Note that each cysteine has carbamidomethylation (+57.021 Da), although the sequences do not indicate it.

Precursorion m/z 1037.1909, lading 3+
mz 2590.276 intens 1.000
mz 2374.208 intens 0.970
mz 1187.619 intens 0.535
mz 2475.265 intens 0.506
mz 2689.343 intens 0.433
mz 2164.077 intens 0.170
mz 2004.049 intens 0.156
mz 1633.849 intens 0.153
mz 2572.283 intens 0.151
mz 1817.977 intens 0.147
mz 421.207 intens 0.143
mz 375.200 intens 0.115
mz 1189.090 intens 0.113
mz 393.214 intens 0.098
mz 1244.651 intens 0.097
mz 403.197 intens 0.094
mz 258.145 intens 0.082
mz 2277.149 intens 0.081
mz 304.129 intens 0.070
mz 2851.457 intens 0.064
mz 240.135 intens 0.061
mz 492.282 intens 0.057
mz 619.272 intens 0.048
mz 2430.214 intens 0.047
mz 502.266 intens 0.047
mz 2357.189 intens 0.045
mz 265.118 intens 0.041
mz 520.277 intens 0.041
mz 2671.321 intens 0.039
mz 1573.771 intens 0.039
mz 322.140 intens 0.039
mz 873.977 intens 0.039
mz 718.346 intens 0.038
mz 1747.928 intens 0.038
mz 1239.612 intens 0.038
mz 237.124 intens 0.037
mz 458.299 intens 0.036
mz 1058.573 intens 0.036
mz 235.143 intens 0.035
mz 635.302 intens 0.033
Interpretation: VGTYVDTPLCWAISTGSSRPEIASVSSLR
Conf.: strong, 90%
PTMs: only the fixed ones; Formula: C135H217N37O45S; Share of listed intensity explained: 89%; Measured neutral mass: 3108.551 Da; Cleavage: one end was not made by the enzyme
What each peak is:
1058.573	y10
1633.849	y16
873.977	y17^2 +I
1817.977	y18 +A
2004.049	y19 +W
2164.077	y20 +C
2277.149	y21 +L
2374.208	y22 +P
1187.619	y22^2
2475.265	y23 +T
2590.276	y24 +D
2689.343	y25 +V
258.145	b3 +VGT
421.207	b4 +Y
520.277	b5 +V
635.302	b6 +D
2357.189	y22-NH3
2572.283	y24-H2O
2671.321	y25-H2O
240.135	b3-H2O
403.197	b4-H2O
502.266	b5-H2O
718.346	b7-H2O
393.214	a4
492.282	a5
237.124	internal TY-CO
265.118	internal TY
304.129	internal GTY-H2O
322.140	internal GTY

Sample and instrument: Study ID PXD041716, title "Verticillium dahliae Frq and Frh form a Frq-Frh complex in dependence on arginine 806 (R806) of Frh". Source organism: Verticillium dahliae JR2. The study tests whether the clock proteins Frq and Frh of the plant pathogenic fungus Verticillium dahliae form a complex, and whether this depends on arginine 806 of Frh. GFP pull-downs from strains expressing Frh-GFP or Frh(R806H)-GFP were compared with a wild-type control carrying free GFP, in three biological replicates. The sample: strain: JR2; material: mycelium; medium: simulated xylem medium; time: 2 days; extract: GFP pull-down eluate. The sample was digested using trypsin. Measurements were performed with Q Exactive HF as the instrument. These are deconvoluted peaks, so an ion of higher charge, the precursor included, can appear at its 1+ m/z.